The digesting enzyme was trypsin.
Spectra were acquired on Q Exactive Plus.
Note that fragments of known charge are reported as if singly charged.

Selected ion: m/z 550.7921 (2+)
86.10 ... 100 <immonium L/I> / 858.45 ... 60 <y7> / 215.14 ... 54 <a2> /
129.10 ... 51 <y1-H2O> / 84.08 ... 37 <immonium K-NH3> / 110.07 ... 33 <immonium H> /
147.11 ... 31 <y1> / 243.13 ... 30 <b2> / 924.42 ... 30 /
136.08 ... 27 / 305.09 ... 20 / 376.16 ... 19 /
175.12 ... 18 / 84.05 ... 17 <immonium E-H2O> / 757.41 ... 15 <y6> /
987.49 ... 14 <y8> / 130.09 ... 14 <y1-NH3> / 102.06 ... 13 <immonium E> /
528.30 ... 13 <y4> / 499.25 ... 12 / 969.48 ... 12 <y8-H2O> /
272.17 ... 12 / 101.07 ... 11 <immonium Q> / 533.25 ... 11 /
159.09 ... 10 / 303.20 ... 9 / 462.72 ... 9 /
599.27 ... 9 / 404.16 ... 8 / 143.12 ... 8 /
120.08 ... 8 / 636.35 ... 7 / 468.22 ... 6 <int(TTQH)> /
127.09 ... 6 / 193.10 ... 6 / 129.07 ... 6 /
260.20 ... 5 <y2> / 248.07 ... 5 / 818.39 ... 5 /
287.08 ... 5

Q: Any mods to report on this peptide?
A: No, none.

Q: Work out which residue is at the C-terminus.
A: K (lysine).

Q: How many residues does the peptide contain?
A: Its length is 9 residues.

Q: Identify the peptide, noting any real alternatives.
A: LETTQHMLK - near certain, 99%